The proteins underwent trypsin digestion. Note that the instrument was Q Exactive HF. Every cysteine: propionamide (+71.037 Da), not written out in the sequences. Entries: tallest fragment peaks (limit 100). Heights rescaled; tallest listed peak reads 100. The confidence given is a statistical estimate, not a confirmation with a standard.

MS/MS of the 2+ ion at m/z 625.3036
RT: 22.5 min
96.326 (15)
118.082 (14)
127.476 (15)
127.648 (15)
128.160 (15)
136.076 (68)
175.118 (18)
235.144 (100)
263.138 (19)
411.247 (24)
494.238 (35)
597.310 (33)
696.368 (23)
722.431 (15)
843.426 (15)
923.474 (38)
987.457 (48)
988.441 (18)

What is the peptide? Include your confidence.
YVGSM[+15.9949]VADVHR [99%]

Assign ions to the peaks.
136.08: Imm-Y, 175.12: y1+, 235.14: a2+, 263.14: b2+, 411.25: y3+, 494.24: y9++, 597.31: y5+, 696.37: y6+, 843.43: y7+, 923.47: y9-CH4SO+, 987.46: y9+

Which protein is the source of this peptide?
Fructose-1,6-bisphosphatase isozyme 2 (FBP2, Q2KJJ9), residues 245 to 255; number of other genes with the same peptide: 2.

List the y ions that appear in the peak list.
y1, y3, y5, y6, y7 and y9.

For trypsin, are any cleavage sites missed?
None were missed.

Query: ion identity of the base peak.
The peak at m/z 235.144 comes from a2+, that is, the first 2 residues (YV), charge 1+, minus CO.